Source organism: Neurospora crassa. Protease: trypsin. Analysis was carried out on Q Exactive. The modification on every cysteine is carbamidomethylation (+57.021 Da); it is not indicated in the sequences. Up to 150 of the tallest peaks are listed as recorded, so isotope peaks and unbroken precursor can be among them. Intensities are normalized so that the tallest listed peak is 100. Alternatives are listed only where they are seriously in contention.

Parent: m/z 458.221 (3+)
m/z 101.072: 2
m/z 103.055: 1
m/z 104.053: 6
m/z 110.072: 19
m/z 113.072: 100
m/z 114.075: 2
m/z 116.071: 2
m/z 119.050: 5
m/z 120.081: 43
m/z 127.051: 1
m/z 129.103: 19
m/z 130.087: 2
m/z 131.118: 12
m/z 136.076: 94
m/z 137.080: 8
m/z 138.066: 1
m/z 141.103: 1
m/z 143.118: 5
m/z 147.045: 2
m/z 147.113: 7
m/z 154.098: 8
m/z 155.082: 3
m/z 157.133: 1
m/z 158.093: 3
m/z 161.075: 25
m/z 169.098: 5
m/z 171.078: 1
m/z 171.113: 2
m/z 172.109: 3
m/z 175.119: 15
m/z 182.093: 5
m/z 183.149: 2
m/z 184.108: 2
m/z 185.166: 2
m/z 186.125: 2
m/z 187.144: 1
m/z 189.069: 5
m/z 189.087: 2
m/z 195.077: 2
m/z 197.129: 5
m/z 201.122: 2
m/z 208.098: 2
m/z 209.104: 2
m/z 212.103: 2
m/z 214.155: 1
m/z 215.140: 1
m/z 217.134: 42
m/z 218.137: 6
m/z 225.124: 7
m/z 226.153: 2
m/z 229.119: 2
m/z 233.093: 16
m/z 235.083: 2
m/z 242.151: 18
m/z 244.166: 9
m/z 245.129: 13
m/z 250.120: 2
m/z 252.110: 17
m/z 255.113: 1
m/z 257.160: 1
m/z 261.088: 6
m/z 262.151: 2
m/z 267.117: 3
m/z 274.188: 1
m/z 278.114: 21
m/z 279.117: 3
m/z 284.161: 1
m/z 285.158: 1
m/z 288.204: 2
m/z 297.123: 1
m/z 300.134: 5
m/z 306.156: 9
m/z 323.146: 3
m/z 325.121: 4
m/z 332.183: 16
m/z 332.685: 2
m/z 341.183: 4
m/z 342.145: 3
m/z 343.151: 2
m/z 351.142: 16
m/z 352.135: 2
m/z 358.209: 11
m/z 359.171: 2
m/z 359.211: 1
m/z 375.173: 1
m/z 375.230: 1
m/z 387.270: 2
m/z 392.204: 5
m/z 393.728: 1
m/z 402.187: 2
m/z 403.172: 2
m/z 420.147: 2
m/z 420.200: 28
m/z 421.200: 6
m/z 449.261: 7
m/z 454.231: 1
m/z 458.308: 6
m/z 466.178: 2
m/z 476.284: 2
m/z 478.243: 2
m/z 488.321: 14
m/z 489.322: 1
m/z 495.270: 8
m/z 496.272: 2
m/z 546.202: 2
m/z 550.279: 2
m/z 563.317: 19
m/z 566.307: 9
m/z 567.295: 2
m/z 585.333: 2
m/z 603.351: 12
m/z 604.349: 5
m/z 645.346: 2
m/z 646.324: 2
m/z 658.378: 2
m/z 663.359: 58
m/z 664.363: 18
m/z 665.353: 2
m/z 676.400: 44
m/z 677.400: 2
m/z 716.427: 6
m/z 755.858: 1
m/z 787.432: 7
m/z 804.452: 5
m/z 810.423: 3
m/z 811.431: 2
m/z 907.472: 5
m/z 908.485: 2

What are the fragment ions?
- y1 +K, 147.11
- y2 +P, 244.17
- y3 +N, 358.21
- y4 +H, 495.27
- y5 +A, 566.31
- y6 +P, 663.36
- y6^2, 332.18
- y7 +F, 810.42
- y8 +P, 907.47
- b2 +GM, 189.07
- b3 +Y, 352.14
- b4 +N, 466.18
- y1-18, 129.10
- y1-17, 130.09
- y3-17, 341.18
- y4-17, 478.24
- y6-17, 646.32
- b5-17, 546.20
- a2, 161.08
- PAH internal, 306.16
- AHN internal, 323.15
- NPF internal, 359.17
- PAHN internal, 420.20
- PFPAH internal, 550.28
- M immonium, 104.05
- H immonium, 110.07
- F immonium, 120.08
- Y immonium, 136.08
- Y immonium iso1, 137.08
- y6^2 iso1, 332.69
- y3 iso1, 359.21
- PAHN internal iso1, 421.20
- y4 iso1, 496.27
- y6 iso1, 664.36
- y7 iso1, 811.43

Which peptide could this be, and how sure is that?
GMYNPFPAHNPK
Confidence: confident, 99%